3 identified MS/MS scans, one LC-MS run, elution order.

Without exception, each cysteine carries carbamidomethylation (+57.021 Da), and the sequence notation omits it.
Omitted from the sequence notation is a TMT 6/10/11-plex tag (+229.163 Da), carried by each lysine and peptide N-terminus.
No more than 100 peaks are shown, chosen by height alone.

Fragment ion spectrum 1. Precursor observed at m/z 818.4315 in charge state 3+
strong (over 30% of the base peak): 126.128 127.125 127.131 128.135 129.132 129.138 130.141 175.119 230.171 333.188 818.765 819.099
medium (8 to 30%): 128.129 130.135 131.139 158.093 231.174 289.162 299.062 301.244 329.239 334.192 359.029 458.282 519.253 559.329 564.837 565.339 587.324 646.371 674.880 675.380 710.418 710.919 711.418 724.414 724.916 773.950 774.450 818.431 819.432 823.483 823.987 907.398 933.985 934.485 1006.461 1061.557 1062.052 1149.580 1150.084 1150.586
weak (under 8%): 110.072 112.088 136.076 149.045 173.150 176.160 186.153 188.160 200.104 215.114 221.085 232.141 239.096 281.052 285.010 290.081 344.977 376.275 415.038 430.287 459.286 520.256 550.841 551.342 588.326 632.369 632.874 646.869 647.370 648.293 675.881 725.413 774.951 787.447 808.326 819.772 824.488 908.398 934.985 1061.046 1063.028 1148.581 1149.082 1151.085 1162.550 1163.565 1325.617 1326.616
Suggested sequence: VEEPSKYGVVVCEADTGR
Estimated confidence: 99%
Peaks accounted for:
y1	175.119
y2	232.141
y3	333.188
y5	519.253
y6	648.293
y7	808.326
y8	907.398
y9	1006.461
y11	1162.550
y12	1325.617
y15++	933.985
y17++	1063.028
b1	329.239
b2	458.282
b3	587.324
b6++	564.837
b7++	646.371
b8++	674.880
b9++	724.414
b10++	773.950
b11++	823.483
b15++	1061.046
y1-NH3	158.093
y2-NH3	215.114
a1	301.244
a2	430.287
a3	559.329
prec+++	818.431
CE internal	290.081
immonium R-NH3	112.088
immonium Y	136.076
cleaved tag	230.171
tag reporter	126.128
tag reporter	127.125
tag reporter	127.131
tag reporter	128.129
tag reporter	128.135
tag reporter	129.132
tag reporter	129.138
tag reporter	130.135
tag reporter	130.141
tag reporter	131.139
cleaved tag M+1	231.174
y3 M+1	334.192
b2 M+1	459.286
y5 M+1	520.256
b6++ M+1	565.339
b3 M+1	588.326
b7++ M+1	646.869
b7++ M+2	647.370
b8++ M+1	675.380
b8++ M+2	675.881
b9++ M+1	724.916
b9++ M+2	725.413
b10++ M+1	774.450
b10++ M+2	774.951
prec+++ M+1	818.765
prec+++ M+2	819.099
prec+++ M+3	819.432
b11++ M+1	823.987
b11++ M+2	824.488
y8 M+1	908.398
y15++ M+1	934.485
y15++ M+2	934.985
b15++ M+1	1061.557
b15++ M+2	1062.052
y12 M+1	1326.616

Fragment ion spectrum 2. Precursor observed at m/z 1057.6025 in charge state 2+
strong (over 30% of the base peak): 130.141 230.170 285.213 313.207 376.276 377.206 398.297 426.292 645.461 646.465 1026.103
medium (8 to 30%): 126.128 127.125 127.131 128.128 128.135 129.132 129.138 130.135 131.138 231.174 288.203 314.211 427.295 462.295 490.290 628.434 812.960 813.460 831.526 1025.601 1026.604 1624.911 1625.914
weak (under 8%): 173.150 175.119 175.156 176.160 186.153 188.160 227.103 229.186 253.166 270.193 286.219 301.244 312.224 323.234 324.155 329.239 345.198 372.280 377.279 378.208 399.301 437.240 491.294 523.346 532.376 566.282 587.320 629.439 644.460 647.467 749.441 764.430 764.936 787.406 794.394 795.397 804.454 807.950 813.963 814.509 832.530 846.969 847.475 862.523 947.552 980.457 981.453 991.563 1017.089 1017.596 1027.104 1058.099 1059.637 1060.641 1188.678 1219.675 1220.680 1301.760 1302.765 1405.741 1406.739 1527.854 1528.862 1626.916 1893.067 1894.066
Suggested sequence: M(ox)LPPEIELDADLRK
Estimated confidence: 99%
Peaks accounted for:
y1	376.276
y2	532.376
y3	645.461
y5	831.526
y7	1059.637
y8	1188.678
y9	1301.760
y11	1527.854
y11++	764.430
y12	1624.911
y12++	812.960
b1	377.206
b2	490.290
y3-NH3	628.434
b2-CH4SO	426.292
b3-CH4SO	523.346
b5-CH4SO	749.441
b6-CH4SO	862.523
b7-CH4SO	991.563
b9-CH4SO	1219.675
b11-CH4SO	1405.741
a2	462.295
prec-CH4SO++	1025.601
PPE internal	324.155
LPPE internal	437.240
PPEIE internal	566.282
cleaved tag	230.170
tag reporter	126.128
tag reporter	127.125
tag reporter	127.131
tag reporter	128.128
tag reporter	128.135
tag reporter	129.132
tag reporter	129.138
tag reporter	130.135
tag reporter	130.141
tag reporter	131.138
cleaved tag M+1	231.174
y1 M+1	377.279
b1 M+1	378.208
b2-CH4SO M+1	427.295
b2 M+1	491.294
y3-NH3 M+1	629.439
y3 M+1	646.465
y3 M+2	647.467
y11++ M+1	764.936
y12++ M+1	813.460
y12++ M+2	813.963
y5 M+1	832.530
prec-CH4SO++ M+1	1026.103
prec-CH4SO++ M+2	1026.604
prec-CH4SO++ M+3	1027.104
y7 M+1	1060.641
b9-CH4SO M+1	1220.680
y9 M+1	1302.765
b11-CH4SO M+1	1406.739
y11 M+1	1528.862
y12 M+1	1625.914
y12 M+2	1626.916

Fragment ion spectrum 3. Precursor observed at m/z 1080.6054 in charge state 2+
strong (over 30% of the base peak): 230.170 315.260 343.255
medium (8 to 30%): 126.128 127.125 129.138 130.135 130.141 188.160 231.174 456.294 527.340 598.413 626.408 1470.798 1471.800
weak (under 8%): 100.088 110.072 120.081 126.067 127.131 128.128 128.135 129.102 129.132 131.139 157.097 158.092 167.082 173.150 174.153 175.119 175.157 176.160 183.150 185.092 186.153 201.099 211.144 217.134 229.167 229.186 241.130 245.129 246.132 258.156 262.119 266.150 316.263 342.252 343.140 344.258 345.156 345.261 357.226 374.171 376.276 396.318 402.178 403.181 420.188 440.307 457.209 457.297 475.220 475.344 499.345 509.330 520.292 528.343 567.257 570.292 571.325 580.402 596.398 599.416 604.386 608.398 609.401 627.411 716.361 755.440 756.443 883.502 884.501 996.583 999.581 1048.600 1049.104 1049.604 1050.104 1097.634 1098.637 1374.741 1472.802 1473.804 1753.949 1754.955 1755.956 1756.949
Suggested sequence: LPSVPFETIQALDVVM(ox)R
Estimated confidence: 90%
Peaks accounted for:
y1	175.119
y4	520.292
b1	343.255
b2	440.307
b3	527.340
b4	626.408
b7	999.581
y1-NH3	158.092
y2-CH4SO	258.156
y3-CH4SO	357.226
y4-CH4SO	456.294
y7-CH4SO	755.440
y8-CH4SO	883.502
y9-CH4SO	996.583
y10-CH4SO	1097.634
y13-CH4SO	1470.798
y16-CH4SO	1753.949
b3-H2O	509.330
b4-H2O	608.398
a1	315.260
a3	499.345
a4	598.413
prec-CH4SO++	1048.600
PFE internal	374.171
PFET internal	475.220
PFETIQ internal	716.361
immonium F	120.081
cleaved tag	230.170
tag reporter	126.128
tag reporter	127.125
tag reporter	127.131
tag reporter	128.128
tag reporter	128.135
tag reporter	129.132
tag reporter	129.138
tag reporter	130.135
tag reporter	130.141
tag reporter	131.139
cleaved tag M+1	231.174
a1 M+1	316.263
b1 M+1	344.258
b1 M+2	345.261
y4-CH4SO M+1	457.297
b3 M+1	528.343
a4 M+1	599.416
b4-H2O M+1	609.401
b4 M+1	627.411
y7-CH4SO M+1	756.443
y8-CH4SO M+1	884.501
prec-CH4SO++ M+1	1049.104
prec-CH4SO++ M+2	1049.604
prec-CH4SO++ M+3	1050.104
y10-CH4SO M+1	1098.637
y13-CH4SO M+1	1471.800
y13-CH4SO M+2	1472.802
y13-CH4SO M+3	1473.804
y16-CH4SO M+1	1754.955
y16-CH4SO M+2	1755.956
y16-CH4SO M+3	1756.949

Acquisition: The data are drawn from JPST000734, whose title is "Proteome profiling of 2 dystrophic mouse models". The sample material stems from Mus musculus. Recorded for this sample: strain: C57BL/6 background; material: tibialis anterior muscle; health: mixed: healthy and Duchenne muscular dystrophy models; multiplexed genotypes: wild type, mdx, mdx52 (3 mice each); fraction: IEF fraction 40. Enzyme used for proteolysis: trypsin. Fragment spectra were generated by HCD and measured on Q Exactive.